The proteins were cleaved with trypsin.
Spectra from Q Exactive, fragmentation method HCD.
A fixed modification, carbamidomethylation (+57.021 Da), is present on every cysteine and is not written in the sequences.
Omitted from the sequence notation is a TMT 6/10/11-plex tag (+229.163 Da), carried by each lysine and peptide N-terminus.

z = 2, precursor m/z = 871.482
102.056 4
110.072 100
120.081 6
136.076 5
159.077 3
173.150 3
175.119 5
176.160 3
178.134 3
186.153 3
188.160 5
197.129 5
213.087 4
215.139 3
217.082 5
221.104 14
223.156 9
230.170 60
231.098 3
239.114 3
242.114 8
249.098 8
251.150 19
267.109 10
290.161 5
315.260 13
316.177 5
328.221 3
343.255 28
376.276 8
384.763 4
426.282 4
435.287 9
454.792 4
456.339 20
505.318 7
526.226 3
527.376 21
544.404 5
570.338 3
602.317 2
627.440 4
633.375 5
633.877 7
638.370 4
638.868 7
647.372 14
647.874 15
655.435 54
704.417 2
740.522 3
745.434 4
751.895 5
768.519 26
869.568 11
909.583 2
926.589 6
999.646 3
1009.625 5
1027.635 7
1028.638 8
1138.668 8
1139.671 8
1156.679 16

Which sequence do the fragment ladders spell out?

Neutral mass 1740.949 Da (precursor m/z 871.482, 2+).

b ions: N-terminus first, starting mass one proton (1.007):
b1 343.255: +342.248 = L/I with the terminal +229.16
b2 456.339: +113.084 = L/I
b3 527.376: +71.037 = A
b4 655.435: +128.059 = Q
b5 768.519: +113.084 = L/I
b6 869.568: +101.049 = T
b7 926.589: +57.021 = G
b8 1027.635: +101.046 = T
b9 1156.679: +129.044 = E
Gap between the last b ion and the whole peptide (MH+, less water): 567.27 = an unresolved gap

Together the steps give LLAQLTGTE[gap 567.27], with each open stretch written as its mass. Each L may be isoleucine.

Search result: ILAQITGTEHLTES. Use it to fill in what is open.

567.27 Da is HLTES, whose residues add up to 567.265.
The peptide's calculated mass is 1740.946 Da.

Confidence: firm
Annotated peaks: 110.072 -> imm H; 230.170 -> whole tag; 655.435 -> b4; 343.255 -> b1; 768.519 -> b5; 527.376 -> b3; 456.339 -> b2; 251.150 -> internal HL; 1156.679 -> b9; 647.874 -> b10++ isotope; 647.372 -> b10++; 315.260 -> a1; 869.568 -> b6; 267.109 -> internal EH; 223.156 -> internal HL-CO; 1139.671 -> b9-H2O isotope; 249.098 -> internal EH-H2O; 1138.668 -> b9-H2O; 1028.638 -> b8 isotope; 1027.635 -> b8; 638.868 -> b10-H2O++ isotope; 926.589 -> b7; 1009.625 -> b8-H2O; 197.129 -> internal IT-H2O; 217.082 -> y2-H2O; 627.440 -> a4; 102.056 -> imm E; 638.370 -> b10-H2O++; 745.434 -> b12-H2O++; 213.087 -> internal TE-H2O; 740.522 -> a5; 215.139 -> internal IT; 159.077 -> internal TG; 231.098 -> internal TE; 999.646 -> a8; 239.114 -> internal EH-CO